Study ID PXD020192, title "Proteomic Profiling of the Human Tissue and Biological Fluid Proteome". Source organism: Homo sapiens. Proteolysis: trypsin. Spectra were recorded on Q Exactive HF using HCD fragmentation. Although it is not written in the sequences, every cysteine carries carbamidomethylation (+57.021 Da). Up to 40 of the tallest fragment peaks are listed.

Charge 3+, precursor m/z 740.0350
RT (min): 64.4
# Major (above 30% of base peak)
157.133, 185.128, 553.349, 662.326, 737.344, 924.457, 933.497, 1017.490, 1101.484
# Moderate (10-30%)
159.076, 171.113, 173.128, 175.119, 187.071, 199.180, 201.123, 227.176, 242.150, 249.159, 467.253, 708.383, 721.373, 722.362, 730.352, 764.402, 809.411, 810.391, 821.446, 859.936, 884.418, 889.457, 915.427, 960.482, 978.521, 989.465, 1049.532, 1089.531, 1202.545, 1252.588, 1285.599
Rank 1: ALGEEVTRDQADPQCLFLR 90%
PTMs: only the fixed ones
Precursor error: -0.7 ppm
Bond coverage: 7 of 18
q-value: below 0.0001
Protein's organism: Homo sapiens
Precursor neutral mass: 2217.083 Da
Residues whose order the peaks leave open: A1-L2, V6-D12, P13-Q14, C15-L18
Peak labels: 175.12 = y1+; 708.38 = y5+; 933.50 = y7+; 467.25 = y7++; 859.94 = y14++; 924.46 = y15++; 1017.49 = y17++; 185.13 = b2+; 242.15 = b3+; 1285.60 = b12+; 157.13 = a2+; 159.08 = int. GE-CO; 171.11 = int. LG; 173.13 = int. VT-CO; 187.07 = int. GE; 201.12 = int. VT
Likely also present: LLYEANLPENFR (2+, m/z 739.88): 227.18 = b2+; 662.33 = y5+; 889.46 = y7+; 1089.53 = y9+; 1252.59 = y10+